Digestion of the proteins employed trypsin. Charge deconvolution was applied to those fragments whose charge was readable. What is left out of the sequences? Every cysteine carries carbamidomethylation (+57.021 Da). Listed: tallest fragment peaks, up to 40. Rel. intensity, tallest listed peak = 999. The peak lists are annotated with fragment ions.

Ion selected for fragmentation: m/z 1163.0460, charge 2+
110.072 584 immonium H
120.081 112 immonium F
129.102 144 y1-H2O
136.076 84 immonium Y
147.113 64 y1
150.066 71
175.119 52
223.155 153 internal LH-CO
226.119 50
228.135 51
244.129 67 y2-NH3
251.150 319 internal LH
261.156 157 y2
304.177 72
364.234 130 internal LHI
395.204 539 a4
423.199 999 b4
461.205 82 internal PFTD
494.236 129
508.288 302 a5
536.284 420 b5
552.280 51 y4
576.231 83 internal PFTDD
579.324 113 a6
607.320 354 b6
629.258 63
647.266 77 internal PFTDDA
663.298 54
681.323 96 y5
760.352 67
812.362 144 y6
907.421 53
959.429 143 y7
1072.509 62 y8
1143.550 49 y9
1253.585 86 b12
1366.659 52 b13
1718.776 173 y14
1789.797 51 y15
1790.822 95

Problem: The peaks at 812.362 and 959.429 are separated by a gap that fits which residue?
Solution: The residue matching the gap of 147.067 is phenylalanine (F), residue mass 147.068.

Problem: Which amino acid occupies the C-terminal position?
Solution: K, lysine.

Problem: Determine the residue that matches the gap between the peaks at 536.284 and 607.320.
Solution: That is a gap of 71.036, so it matches alanine (A) (residue mass 71.037).

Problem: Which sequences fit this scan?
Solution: GDLHIAPFTDDALFMEQYNK
Probability correct: 0.99

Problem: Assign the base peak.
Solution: m/z 423.199 corresponds to b4, i.e. the first 4 residues (GDLH), charge 1+.

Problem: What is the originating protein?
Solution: type I protein arginine methyltransferase (LOC118277099, A0A2H1V0N7, Spodoptera frugiperda), residues 263 to 282; the same sequence is also encoded elsewhere (other genes: 1).

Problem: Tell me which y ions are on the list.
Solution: y1, y2, y4, y5, y6, y7, y8, y9, y14 and y15.

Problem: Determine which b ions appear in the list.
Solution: b4, b5, b6, b12 and b13.